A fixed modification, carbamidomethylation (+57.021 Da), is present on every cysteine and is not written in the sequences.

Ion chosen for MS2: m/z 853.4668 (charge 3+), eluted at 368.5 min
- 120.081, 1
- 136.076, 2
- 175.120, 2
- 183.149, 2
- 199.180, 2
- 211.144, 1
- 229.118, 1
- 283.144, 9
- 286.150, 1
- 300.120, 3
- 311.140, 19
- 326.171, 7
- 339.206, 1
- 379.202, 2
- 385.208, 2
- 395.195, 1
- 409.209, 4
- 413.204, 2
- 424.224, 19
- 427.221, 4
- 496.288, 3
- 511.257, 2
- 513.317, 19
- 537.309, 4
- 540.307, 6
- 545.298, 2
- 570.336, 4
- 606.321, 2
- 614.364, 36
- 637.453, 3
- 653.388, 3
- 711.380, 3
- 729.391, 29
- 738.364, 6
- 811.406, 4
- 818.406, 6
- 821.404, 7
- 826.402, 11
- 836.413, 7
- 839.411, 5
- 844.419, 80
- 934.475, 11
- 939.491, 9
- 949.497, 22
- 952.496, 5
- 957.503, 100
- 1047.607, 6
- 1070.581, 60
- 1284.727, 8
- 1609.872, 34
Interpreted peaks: 175.120 y1 +R; 513.317 y4 +PLQ; 614.364 y5 +T; 729.391 y6 +D; 844.419 y7 +D; 957.503 y8 +I; 1070.581 y9 +L; 1284.727 y11 +TL; 1609.872 y14 +PLD; 311.140 b2 +YF; 424.224 b3 +I; 537.309 b4 +L; 836.413 b7 +PDS; 949.497 b8 +L; 286.150 y2-NH3; 496.288 y4-NH3; 711.380 y6-H2O; 826.402 y7-H2O; 939.491 y8-H2O; 818.406 b7-H2O; 283.144 a2; 183.149 int. LP-CO; 211.144 int. LP; 229.118 int. LD; 300.120 int. PDS; 326.171 int. LPD; 339.206 int. PLQ; 413.204 int. LPDS; 427.221 int. PLDT; 540.307 int. PLDTL; 653.388 int. PLDTLL; 120.081 immonium F; 136.076 immonium Y
Call: YFILPDSLPLDTLLIDDTPLQR (near certain, 99%)
Modified residues: none | Intensity explained: 88% | Backbone bonds with an ion: 13 of 21 | From protein: Small nuclear ribonucleoprotein Sm D1 (BN1205_085650, B9Q1R0) | Taxon: Toxoplasma gondii | Neutral mass: 2557.379 Da | Order taken from the database: Y1-F2, P5-S7, P9-D11, T12-L13, P19-Q21

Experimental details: The study covers Homo sapiens and Toxoplasma gondii RH. The protease used was trypsin. These spectra were measured on Q Exactive HF.